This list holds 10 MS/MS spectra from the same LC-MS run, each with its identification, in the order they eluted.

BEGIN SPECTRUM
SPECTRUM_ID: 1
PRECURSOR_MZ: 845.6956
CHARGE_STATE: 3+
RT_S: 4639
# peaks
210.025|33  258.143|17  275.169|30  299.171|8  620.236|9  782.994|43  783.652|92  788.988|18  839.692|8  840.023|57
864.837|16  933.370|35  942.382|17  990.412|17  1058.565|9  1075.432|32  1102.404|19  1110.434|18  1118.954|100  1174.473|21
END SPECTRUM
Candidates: {"GLQSGNLHTTATDHC(cam)C(cam)FC(cam)AEQK": "strong"}
Mods: carbamidomethylation on C15, carbamidomethylation on C16 and carbamidomethylation on C18 | Error: -3.4 ppm | Share of listed intensity explained: 67% | Observed mass: 2534.065 Da | Order not fixed by the main ion series: G1-L2, G5-L7, T9-D13, C16-E20, Q21-K22
Identified fragments: 275.169 y_2, 942.382 y_7, 1102.404 y_8, 620.236 y_9^2+, 864.837 y_14^2+, 933.370 y_15^2+, 1075.432 y_18^2+, 1118.954 y_19^2+, 788.988 y_20^3+, 299.171 b_3, 258.143 y_2-17, 1110.434 y_19-17^2+, 1174.473 y_20-17^2+, 839.692 prec-18^3+, 840.023 prec-17^3+

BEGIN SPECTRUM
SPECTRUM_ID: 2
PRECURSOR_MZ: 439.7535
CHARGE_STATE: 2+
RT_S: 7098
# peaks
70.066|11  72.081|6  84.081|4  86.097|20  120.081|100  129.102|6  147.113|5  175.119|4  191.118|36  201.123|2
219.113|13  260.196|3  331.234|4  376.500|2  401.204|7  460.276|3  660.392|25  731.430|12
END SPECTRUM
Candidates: {"FASLEALK": "very strong"}
Mods: none | Error: +1.7 ppm | Share of listed intensity explained: 92% | Organism: Pseudomonas putida | Observed mass: 877.492 Da | Order not fixed by the main ion series: S3-L4
Identified fragments: 147.113 y_1, 260.196 y_2, 331.234 y_3, 460.276 y_4, 660.392 y_6, 731.430 y_7, 219.113 b_2, 129.102 y_1-18, 191.118 a_2, 201.123 int(SL), 401.204 int(ASLE), 84.081 K-17 immonium, 86.097 L/I immonium, 120.081 F immonium

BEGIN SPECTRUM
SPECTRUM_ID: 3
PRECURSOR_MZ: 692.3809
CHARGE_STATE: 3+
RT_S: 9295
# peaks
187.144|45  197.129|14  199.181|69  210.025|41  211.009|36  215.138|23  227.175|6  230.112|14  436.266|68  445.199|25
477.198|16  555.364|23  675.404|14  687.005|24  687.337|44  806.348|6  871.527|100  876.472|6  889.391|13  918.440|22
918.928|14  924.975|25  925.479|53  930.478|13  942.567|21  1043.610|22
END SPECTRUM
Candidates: {"ILPTYDSELTAPVAESLKK": "strong"}
Mods: none | Error: +0.5 ppm | Share of listed intensity explained: 63% | Observed mass: 2074.121 Da | Order not fixed by the main ion series: P3-L9, P12-V13, A14-K19
Identified fragments: 675.404 y_6, 871.527 y_8, 436.266 y_8^2+, 942.567 y_9, 1043.610 y_10, 924.975 y_17^2+, 227.175 b_2, 199.181 a_2, 187.144 int(LT-28), 197.129 int(PV), 215.138 int(LT), 477.198 int(PTYD), 925.479 y_17^2+ isotope

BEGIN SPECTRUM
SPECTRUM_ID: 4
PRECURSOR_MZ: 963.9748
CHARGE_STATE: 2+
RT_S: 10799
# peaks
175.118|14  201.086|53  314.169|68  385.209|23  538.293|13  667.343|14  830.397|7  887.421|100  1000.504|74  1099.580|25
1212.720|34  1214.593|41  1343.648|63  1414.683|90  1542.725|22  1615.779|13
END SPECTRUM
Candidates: {"AELAQAEDVLGYETYVR": "very strong"}
Mods: none | Error: -1.1 ppm | Share of listed intensity explained: 93% | Organism: Pseudomonas putida | Observed mass: 1925.935 Da | Order not fixed by the main ion series: A1-E2, T14-V16
Identified fragments: 175.118 y_1, 538.293 y_4, 667.343 y_5, 830.397 y_6, 887.421 y_7, 1000.504 y_8, 1099.580 y_9, 1214.593 y_10, 1343.648 y_11, 1414.683 y_12, 1542.725 y_13, 201.086 b_2, 314.169 b_3, 385.209 b_4

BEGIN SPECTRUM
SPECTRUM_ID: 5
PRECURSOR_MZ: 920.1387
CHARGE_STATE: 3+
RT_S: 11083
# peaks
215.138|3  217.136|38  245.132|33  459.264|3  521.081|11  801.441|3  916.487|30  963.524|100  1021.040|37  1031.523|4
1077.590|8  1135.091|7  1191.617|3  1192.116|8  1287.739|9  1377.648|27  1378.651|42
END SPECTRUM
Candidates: {"MLMNNLDPQVAENPKELVVYGGIGR via the M+1 peak": "strong"}
Mods: none | Share of listed intensity explained: 66% | Observed mass: 2757.394 Da (M+1 peak) | Order not fixed by the main ion series: M1-L2, P8-V10, A11-N13, P14-Y20, G21-R25
Identified fragments: 459.264 y_5, 1287.739 y_12, 801.441 y_15^2+, 963.524 y_18^2+, 1021.040 y_19^2+, 1077.590 y_20^2+, 1191.617 y_22^2+, 245.132 b_2, 217.136 a_2, 1192.116 y_22^2+ isotope

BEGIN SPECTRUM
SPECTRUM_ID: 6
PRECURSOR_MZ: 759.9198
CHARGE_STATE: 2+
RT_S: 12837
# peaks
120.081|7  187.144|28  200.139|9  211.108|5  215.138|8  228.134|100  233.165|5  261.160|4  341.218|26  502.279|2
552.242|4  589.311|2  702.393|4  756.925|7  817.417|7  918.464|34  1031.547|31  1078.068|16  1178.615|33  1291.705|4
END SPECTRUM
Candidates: {"LNIFLTDLSHFAK": "very strong"}
Mods: none | Error: +0.5 ppm | Share of listed intensity explained: 92% | Organism: Pseudomonas putida | Observed mass: 1517.825 Da | Order not fixed by the main ion series: L1-N2, H10-K13
Identified fragments: 502.279 y_4, 589.311 y_5, 702.393 y_6, 817.417 y_7, 918.464 y_8, 1031.547 y_9, 1178.615 y_10, 1291.705 y_11, 228.134 b_2, 341.218 b_3, 211.108 b_2-17, 200.139 a_2, 187.144 int(LT-28), 215.138 int(LT), 233.165 int(IF-28), 261.160 int(IF), 120.081 F immonium

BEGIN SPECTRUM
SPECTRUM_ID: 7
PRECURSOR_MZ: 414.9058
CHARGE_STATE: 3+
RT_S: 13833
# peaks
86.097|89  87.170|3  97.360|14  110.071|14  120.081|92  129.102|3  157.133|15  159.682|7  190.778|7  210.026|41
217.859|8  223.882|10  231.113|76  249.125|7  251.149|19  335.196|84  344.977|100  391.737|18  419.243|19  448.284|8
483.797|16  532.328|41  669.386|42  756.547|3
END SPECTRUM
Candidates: {"EFALLHLLMR": "very strong"}
Mods: none | Error: +0.1 ppm | Share of listed intensity explained: 61% | Organism: Pseudomonas putida | Observed mass: 1241.696 Da | Order not fixed by the main ion series: E1-F2, L8-R10
Identified fragments: 419.243 y_3, 532.328 y_4, 669.386 y_5, 335.196 y_5^2+, 391.737 y_6^2+, 448.284 y_7^2+, 483.797 y_8^2+, 249.125 a_2, 251.149 int(LH), 86.097 L/I immonium, 110.071 H immonium, 120.081 F immonium

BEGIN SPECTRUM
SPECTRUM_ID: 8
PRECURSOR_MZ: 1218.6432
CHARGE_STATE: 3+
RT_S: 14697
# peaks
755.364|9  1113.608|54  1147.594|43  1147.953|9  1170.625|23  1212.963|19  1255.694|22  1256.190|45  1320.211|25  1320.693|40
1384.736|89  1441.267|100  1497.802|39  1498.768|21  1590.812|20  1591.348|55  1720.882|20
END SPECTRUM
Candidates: {"TLGSDWLIEEGLNPGDRLITEGLQYVRPGVEVK": "strong"}
Mods: none | Error: -0.6 ppm | Share of listed intensity explained: 70% | Organism: Pseudomonas putida | Observed mass: 3652.908 Da | Order not fixed by the main ion series: T1-W6, G11-L12, P14-G29, V30-K33
Identified fragments: 1113.608 y_20^2+, 1170.625 y_21^2+, 1255.694 y_23^2+, 1320.211 y_24^2+, 1384.736 y_25^2+, 1441.267 y_26^2+, 1497.802 y_27^2+, 1590.812 b_29^2+, 755.364 b_7-18, 1212.963 prec-17^3+, 1256.190 y_23^2+ isotope

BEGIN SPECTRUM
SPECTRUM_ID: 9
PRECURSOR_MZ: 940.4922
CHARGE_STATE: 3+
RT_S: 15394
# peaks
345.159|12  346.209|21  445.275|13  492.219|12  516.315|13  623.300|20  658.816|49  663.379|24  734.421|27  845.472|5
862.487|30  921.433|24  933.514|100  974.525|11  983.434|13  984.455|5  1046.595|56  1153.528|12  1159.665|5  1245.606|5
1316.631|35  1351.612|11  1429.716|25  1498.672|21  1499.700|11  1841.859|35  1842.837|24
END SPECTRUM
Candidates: {"IVSVRSEEETDALC(cam)ALIAQAFAVQAK": "strong"}
Mods: carbamidomethylation on C14 | Error: +0.5 ppm | Share of listed intensity explained: 70% | Organism: Pseudomonas putida | Observed mass: 2818.455 Da | Order not fixed by the main ion series: I1-D11, C14-A15, Q24-K26
Identified fragments: 346.209 y_3, 445.275 y_4, 516.315 y_5, 663.379 y_6, 734.421 y_7, 862.487 y_8, 933.514 y_9, 1046.595 y_10, 1159.665 y_11, 1245.606 b_11, 623.300 b_11^2+, 1316.631 b_12, 658.816 b_12^2+, 1429.716 b_13, 345.159 int(ALC(cam))

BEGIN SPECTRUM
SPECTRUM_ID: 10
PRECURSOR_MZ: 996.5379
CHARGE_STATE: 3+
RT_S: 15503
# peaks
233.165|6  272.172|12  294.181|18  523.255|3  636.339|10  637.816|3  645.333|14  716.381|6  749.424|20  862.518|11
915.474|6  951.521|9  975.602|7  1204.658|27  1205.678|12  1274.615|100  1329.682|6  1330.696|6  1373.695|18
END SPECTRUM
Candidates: {"HSGLQILLLDGGPLTVVPFDAQAPFEPR": "strong"}
Mods: none | Error: +0.1 ppm | Share of listed intensity explained: 80% | Organism: Pseudomonas putida | Observed mass: 2986.592 Da | Order not fixed by the main ion series: H1-Q5, D10-G12, P13-V16, P18-D20, A21-Q22, P24-E26, P27-R28
Identified fragments: 272.172 y_2, 645.333 y_5, 716.381 y_6, 915.474 y_8, 1274.615 y_11, 637.816 y_11^2+, 1373.695 y_12, 523.255 b_5, 636.339 b_6, 749.424 b_7, 862.518 b_8, 975.602 b_9, 1204.658 b_12

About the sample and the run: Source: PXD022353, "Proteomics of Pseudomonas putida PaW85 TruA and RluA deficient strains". Sample: Pseudomonas putida KT2440. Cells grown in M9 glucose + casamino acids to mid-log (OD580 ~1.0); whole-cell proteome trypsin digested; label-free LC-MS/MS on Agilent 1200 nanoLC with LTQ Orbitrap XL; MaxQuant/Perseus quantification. The sample: strain: PaW85 (KT2440 isogenic); material: whole cells; genotype: rluA deletion; medium: M9 glucose + casamino acids; time: mid-log phase. The proteins had been digested by trypsin. Run on LTQ Orbitrap XL.